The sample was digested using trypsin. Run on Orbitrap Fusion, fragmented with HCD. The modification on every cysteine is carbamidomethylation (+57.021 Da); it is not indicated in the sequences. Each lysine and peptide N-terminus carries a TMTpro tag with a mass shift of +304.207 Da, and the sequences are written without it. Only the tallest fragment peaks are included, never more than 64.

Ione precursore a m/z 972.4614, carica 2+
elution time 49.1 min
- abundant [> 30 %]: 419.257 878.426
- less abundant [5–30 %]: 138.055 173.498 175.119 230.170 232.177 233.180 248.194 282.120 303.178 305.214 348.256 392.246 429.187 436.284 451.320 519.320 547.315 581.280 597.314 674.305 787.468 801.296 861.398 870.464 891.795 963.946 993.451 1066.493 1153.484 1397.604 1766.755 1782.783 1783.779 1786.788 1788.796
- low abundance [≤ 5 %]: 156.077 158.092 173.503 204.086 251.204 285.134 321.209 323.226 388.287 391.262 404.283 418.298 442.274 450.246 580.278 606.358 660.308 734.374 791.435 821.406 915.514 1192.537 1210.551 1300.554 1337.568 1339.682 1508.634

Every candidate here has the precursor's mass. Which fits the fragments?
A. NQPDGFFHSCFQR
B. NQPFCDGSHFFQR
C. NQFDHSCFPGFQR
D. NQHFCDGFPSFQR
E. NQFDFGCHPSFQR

B fits best. Matched b and y ions per candidate: 7 for A, 17 for B, 6 for C, 6 for D and 6 for E.

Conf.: 0.99
Peaks accounted for:
- 158.092: y1-NH3
- 175.119: y1
- 282.120: internal GSH
- 285.134: internal HF
- 303.178: y2
- 305.214: whole tag
- 391.262: a1
- 419.257: b1
- 429.187: internal GSHF
- 450.246: y3
- 519.320: a2
- 547.315: b2
- 597.314: y4
- 674.305: b9++
- 734.374: y5
- 791.435: b4
- 821.406: y6
- 861.398: y7-NH3
- 878.426: y7
- 963.946: parent-NH3++
- 993.451: y8
- 1066.493: b6
- 1153.484: y9
- 1192.537: b8-H2O
- 1210.551: b8
- 1300.554: y10
- 1397.604: y11
- 1508.634: y12-NH3